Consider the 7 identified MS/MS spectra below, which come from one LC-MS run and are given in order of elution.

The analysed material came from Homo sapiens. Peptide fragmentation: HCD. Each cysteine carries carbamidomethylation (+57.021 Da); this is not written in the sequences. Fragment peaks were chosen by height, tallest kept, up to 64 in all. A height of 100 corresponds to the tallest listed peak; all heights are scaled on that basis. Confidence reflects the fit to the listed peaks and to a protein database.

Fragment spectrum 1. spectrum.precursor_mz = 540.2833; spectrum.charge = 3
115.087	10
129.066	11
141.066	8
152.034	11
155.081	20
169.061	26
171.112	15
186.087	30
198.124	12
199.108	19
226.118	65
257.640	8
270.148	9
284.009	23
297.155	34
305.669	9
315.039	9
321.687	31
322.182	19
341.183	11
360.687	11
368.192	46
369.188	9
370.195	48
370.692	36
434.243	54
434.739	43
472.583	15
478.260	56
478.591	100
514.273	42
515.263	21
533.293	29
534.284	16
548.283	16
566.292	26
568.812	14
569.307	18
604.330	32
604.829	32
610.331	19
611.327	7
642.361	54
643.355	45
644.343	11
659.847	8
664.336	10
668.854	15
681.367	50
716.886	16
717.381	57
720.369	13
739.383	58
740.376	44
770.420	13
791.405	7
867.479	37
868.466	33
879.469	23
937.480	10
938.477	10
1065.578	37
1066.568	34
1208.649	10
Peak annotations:
169.06	b2-17
186.09	b2
226.12	int(PGA)
297.16	int(APQ)
321.69	y5^2
341.18	int(AAPT)
434.24	y8^2
478.59	y14^3
533.29	y10^2
568.81	y11^2
604.33	y12^2
604.83	y12^2 iso1
659.85	y13-18^2
668.85	y13^2
717.38	y14^2
770.42	y7
867.48	y8
1065.58	y10
Possible sequences: {"GQPQ(+0.98)AAPTPGAPQNRK": "85%", "GQPQAAPTPGAPQNRK with an M+1 precursor": "15%"}

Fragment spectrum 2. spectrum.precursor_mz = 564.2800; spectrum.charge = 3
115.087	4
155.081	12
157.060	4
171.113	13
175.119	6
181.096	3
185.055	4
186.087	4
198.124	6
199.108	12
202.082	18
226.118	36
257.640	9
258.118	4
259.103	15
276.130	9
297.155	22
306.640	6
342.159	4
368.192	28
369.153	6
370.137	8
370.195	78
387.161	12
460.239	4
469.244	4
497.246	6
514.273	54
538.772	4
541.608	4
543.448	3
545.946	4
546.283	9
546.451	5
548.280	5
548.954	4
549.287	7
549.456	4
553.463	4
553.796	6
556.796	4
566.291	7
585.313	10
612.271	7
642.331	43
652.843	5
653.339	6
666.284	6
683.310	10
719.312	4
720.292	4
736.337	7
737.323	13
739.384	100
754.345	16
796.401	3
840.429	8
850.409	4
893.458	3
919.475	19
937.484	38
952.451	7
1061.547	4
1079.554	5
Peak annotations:
155.08	int(PG)
171.11	int(PT-28)
175.12	y1
181.10	int(PT-18)
185.06	b2-17
186.09	int(GQ)
198.12	int(QP-28)
199.11	int(PT)
202.08	b2
226.12	int(QP)
257.64	y4^2
259.10	b3
297.16	int(PQA)
368.19	int(PQAA)
369.15	b4-18
370.14	b4-17
370.20	y7^2
387.16	b4
460.24	y9-18^2
469.24	y9^2
497.25	y4-17
514.27	y4
566.29	int(PQAAPT)
585.31	y5
612.27	b6
642.33	y6
652.84	y13^2
653.34	y13^2 iso1
666.28	b7-17
683.31	b7
736.34	b8-18
737.32	b8-17
739.38	y7
754.35	b8
840.43	y8
919.48	y9-18
937.48	y9
952.45	b10
1061.55	y11-18
1079.55	y11
Possible sequences: {"SNGQPQAAPTPGAPQNR": "99%"}

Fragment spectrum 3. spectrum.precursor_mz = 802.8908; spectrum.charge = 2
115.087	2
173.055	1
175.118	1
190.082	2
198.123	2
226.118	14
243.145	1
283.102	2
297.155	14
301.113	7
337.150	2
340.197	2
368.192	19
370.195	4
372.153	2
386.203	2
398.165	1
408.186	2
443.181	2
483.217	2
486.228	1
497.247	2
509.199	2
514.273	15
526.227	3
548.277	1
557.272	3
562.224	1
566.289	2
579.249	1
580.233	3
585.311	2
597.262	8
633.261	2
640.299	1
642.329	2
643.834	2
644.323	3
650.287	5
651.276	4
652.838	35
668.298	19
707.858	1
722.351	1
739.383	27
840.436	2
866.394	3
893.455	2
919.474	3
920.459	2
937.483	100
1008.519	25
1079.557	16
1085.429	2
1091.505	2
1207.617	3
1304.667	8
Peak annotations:
173.06	b2
175.12	y1
198.12	int(QP-28)
226.12	int(QP)
283.10	b3-18
297.16	int(PQA)
301.11	b3
368.19	int(PQAA)
398.17	b4
497.25	y4-17
509.20	b5-17
514.27	y4
526.23	b5
566.29	int(PQAAPT)
579.25	b6-18
580.23	b6-17
585.31	y5
597.26	b6
640.30	a7
642.33	y6
643.83	y13-18^2
644.32	y13-17^2
650.29	b7-18
651.28	b7-17
652.84	y13^2
668.30	b7
707.86	y14-18^2
722.35	y7-17
739.38	y7
840.44	y8
866.39	b9
919.47	y9-18
920.46	y9-17
937.48	y9
1008.52	y10
1079.56	y11
1091.51	b12
1207.62	y12
1304.67	y13
Possible sequences: {"N(+0.98)GQPQAAPTPGAPQNR": "98%"}

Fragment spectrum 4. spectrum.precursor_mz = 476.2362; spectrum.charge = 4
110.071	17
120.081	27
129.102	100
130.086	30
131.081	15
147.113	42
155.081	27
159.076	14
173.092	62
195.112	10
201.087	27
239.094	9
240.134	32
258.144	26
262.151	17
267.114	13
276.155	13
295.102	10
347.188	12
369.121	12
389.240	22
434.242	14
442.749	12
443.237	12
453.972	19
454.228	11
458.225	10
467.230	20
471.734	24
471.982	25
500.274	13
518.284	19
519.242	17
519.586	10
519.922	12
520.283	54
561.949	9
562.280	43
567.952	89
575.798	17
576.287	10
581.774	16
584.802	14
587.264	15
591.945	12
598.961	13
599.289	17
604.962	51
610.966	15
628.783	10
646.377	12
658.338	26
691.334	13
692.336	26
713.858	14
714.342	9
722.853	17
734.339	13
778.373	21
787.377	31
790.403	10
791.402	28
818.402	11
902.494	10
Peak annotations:
110.07	Imm-H
120.08	Imm-F
129.10	y1-18
130.09	y1-17
147.11	y1
173.09	a2
201.09	b2
258.14	y2-18
276.16	y2
347.19	y8^3
389.24	y3
442.75	y7-18^2
443.24	y7-17^2
458.23	b4
471.73	parent-18^4
471.98	parent-17^4
500.27	y4-18
518.28	y4
520.28	y8^2
567.95	y13^3
575.80	y9-18^2
576.29	y9-17^2
584.80	y9^2
587.26	b5
610.97	y14^3
628.78	b10^2
646.38	y5
658.34	y10^2
713.86	y11-18^2
714.34	y11-17^2
722.85	y11^2
734.34	b6
778.37	y12-18^2
787.38	y12^2
902.49	y7
Possible sequences: {"AEKEEFEHQQKELEK": "99%"}

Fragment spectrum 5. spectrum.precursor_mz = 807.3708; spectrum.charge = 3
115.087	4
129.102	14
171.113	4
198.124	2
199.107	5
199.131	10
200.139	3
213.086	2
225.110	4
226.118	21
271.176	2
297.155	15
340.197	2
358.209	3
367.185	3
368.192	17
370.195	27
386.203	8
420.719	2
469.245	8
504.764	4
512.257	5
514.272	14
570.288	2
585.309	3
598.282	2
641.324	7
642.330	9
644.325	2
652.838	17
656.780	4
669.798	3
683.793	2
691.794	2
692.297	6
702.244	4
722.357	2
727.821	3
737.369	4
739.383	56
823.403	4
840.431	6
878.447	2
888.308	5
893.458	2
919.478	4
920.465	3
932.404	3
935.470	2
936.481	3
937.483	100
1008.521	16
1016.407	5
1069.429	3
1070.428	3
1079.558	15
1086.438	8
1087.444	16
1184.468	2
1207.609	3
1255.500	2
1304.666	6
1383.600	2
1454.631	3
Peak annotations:
171.11	int(PT-28)
199.11	int(PT)
213.09	int(DP)
226.12	b2-17
297.16	int(PQA)
368.19	int(PQAA)
370.20	y7^2
420.72	y8^2
469.25	y9^2
504.76	y10^2
514.27	y4
585.31	y5
642.33	y6
644.33	y13-17^2
652.84	y13^2
722.36	y7-17
739.38	y7
823.40	y8-17
840.43	y8
919.48	y9-18
920.47	y9-17
937.48	y9
1008.52	y10
1079.56	y11
1207.61	y12
1304.67	y13
Possible sequences: {"(+43.01)-KADPDCSNGQPQAAPTPGAPQNR": "90%"}

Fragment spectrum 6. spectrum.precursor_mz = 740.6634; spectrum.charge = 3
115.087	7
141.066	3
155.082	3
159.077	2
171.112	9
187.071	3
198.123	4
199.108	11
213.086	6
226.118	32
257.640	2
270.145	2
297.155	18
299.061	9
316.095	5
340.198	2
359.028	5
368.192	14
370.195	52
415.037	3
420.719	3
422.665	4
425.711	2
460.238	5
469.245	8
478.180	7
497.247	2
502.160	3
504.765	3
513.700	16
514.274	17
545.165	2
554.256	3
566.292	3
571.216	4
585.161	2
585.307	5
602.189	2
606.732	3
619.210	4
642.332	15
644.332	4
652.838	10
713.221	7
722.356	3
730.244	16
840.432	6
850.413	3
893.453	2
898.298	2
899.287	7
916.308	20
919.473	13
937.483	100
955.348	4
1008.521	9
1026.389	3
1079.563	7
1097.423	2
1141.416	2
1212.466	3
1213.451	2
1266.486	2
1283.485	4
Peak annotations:
155.08	int(PG)
171.11	int(PT-28)
198.12	int(QP-28)
199.11	int(PT)
213.09	int(PD)
226.12	int(QP)
257.64	y4^2
270.15	int(APT)
297.16	int(PQA)
368.19	int(PQAA)
370.20	y7^2
420.72	y8^2
460.24	y9-18^2
469.25	y9^2
497.25	y4-17
504.77	y10^2
514.27	y4
566.29	int(PQAAPT)
585.31	y5
642.33	y6
644.33	y13-17^2
652.84	y13^2
713.22	b6-18
722.36	y7-17
840.43	y8
898.30	b8-18
899.29	b8-17
916.31	b8
919.47	y9-18
937.48	y9
1008.52	y10
1079.56	y11
1141.42	b10
1212.47	b11
1283.49	b12
Possible sequences: {"(+42.01)-DPDCSNGQPQAAPTPGAPQNR": "90%"}

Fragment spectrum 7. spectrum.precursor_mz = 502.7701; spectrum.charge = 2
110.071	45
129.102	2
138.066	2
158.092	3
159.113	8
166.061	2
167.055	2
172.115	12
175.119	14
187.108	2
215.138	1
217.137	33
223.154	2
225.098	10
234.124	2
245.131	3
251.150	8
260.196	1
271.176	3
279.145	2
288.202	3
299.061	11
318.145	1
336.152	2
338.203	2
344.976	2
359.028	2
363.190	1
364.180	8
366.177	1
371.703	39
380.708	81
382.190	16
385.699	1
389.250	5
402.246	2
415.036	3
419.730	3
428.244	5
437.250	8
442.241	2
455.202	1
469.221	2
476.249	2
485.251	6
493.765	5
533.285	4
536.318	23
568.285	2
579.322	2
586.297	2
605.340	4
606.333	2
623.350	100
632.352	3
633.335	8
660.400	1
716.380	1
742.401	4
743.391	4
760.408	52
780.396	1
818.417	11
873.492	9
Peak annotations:
110.07	Imm-H
158.09	y1-17
175.12	y1
215.14	int(TL)
217.14	a2
223.15	int(LH-28)
225.10	int(HS)
245.13	b2
251.15	int(LH)
271.18	y2-17
288.20	y2
318.15	int(SFT-18)
336.15	int(SFT)
364.18	b3-18
371.70	y6-18^2
380.71	y6^2
382.19	b3
389.25	y3
428.24	y7-18^2
437.25	y7^2
469.22	b4
485.25	int(LHSF)
493.77	parent-18^2
536.32	y4
605.34	y5-18
623.35	y5
742.40	y6-18
760.41	y6
873.49	y7
Possible sequences: {"MLHSFTLR": "99%"}